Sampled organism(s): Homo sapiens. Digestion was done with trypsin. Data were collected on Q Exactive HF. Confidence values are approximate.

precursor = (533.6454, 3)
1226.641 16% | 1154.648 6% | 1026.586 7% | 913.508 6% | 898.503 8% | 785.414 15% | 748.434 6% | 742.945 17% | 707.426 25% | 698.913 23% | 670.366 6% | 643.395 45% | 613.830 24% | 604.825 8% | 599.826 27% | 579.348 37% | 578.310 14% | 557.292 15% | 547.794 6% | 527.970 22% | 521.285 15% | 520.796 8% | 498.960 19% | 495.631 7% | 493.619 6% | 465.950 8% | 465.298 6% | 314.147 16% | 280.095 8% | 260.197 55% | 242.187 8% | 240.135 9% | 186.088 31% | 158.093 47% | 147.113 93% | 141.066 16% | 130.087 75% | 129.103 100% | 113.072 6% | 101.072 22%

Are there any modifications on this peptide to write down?
None to report.

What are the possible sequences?
NAQKIDREISAILK [high]

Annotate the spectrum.
101.07 (immonium Q); 129.10 (y1-H2O); 130.09 (y1-NH3); 147.11 (y1); 158.09 (a2); 186.09 (b2); 242.19 (y2-H2O); 260.20 (y2); 314.15 (b3); 465.30 (y8++); 495.63 (y13+++); 527.97 (precursor-NH3+++); 578.31 (b10++); 579.35 (y10++); 604.83 (b11-H2O++); 613.83 (b11++); 643.40 (y11++); 670.37 (b12++); 698.91 (y12-NH3++); 707.43 (y12++); 742.95 (y13++); 1026.59 (y9-H2O); 1226.64 (b11)